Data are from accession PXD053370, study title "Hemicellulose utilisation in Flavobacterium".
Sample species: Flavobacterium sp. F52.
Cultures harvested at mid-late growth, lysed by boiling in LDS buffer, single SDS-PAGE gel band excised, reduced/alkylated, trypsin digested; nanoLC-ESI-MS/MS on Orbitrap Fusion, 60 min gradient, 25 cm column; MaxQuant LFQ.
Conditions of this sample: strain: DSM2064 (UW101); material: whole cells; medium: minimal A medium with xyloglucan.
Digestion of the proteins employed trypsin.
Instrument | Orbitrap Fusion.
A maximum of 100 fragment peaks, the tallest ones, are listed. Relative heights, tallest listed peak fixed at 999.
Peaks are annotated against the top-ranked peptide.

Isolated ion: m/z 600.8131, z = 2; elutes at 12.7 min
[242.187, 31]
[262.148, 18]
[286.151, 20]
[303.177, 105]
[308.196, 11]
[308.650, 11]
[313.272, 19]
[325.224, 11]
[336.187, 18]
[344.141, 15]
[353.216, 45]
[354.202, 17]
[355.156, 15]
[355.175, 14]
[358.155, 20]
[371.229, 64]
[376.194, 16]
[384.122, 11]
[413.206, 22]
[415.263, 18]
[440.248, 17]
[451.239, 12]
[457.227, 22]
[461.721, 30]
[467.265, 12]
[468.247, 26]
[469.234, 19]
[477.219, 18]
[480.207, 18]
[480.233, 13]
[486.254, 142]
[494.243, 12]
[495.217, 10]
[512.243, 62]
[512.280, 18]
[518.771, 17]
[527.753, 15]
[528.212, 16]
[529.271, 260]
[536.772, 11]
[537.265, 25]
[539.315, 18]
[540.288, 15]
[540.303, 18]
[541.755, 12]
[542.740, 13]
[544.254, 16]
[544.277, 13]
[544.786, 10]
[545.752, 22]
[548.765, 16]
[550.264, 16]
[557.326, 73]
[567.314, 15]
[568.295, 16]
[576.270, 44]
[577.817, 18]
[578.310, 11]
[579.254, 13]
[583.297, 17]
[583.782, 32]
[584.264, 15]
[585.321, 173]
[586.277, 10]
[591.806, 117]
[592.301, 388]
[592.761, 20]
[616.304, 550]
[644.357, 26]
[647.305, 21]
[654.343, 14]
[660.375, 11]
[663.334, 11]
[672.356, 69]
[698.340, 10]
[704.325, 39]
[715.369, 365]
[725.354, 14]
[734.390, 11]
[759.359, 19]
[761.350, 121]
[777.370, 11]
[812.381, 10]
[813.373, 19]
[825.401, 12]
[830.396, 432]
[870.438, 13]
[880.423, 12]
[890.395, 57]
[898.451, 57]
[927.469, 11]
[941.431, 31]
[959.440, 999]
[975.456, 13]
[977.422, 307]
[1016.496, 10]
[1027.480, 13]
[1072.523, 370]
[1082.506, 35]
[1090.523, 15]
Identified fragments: 303.177 is y2 +QR, 529.271 is y4 +PE, 616.304 is y5 +S, 308.650 is y5++, 715.369 is y6 +V, 830.396 is y7 +D, 959.440 is y8 +E, 1072.523 is y9 +I, 536.772 is y9++, 242.187 is b2 +KI, 371.229 is b3 +E, 486.254 is b4 +D, 585.321 is b5 +V, 672.356 is b6 +S, 898.451 is b8 +PE, 286.151 is y2-NH3, 512.243 is y4-NH3, 698.340 is y6-NH3, 812.381 is y7-H2O, 813.373 is y7-NH3, 941.431 is y8-H2O, 527.753 is y9-H2O++, 353.216 is b3-H2O, 354.202 is b3-NH3, 468.247 is b4-H2O, 469.234 is b4-NH3, 567.314 is b5-H2O, 568.295 is b5-NH3, 654.343 is b6-H2O, 557.326 is a5, 644.357 is a6, 591.806 is parent-H2O++, 592.301 is parent-NH3++, 344.141 is internal-EDV, 457.227 is internal-IEDV
Sequence: KIEDVSPEQR
Estimated confidence: confident
Modified residues: none
Molecular formula: C50H85N15O19
Calculated monoisotopic mass: 1199.6146 Da
Matched intensity: 75%
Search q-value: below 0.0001